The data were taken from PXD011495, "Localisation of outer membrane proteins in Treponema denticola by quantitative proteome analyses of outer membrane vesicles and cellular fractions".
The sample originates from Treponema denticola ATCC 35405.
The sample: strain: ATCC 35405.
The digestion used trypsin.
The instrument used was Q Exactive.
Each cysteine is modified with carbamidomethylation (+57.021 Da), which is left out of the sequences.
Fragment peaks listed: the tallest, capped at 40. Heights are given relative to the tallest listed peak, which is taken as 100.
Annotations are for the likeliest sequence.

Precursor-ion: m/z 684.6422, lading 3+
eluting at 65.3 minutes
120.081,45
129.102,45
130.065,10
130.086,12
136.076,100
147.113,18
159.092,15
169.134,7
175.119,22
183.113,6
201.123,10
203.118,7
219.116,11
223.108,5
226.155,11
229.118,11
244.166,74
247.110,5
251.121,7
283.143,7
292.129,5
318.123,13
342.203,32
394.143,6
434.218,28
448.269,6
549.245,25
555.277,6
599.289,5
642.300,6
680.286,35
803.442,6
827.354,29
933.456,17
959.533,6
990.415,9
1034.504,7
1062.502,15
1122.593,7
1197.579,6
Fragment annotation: 136.076 [immonium Y] | 120.081 [immonium F] | 680.286 [y5] | 827.354 [y6] | 434.218 [y3] | 549.245 [y4] | 175.119 [y1] | 933.456 [b7] | 1062.502 [b8] | 159.092 [immonium W] | 318.123 [y2-NH3] | 990.415 [y7] | 1034.504 [a8] | 448.269 [b3] | 394.143 [internal FMD]
Possible sequences:
1. YKRPSWDEYFMDVCR (98%)
Elemental formula: C92H130N24O26S2 | Theoretical neutral mass: 2050.9030 Da | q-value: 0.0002 | Protein's organism: Treponema denticola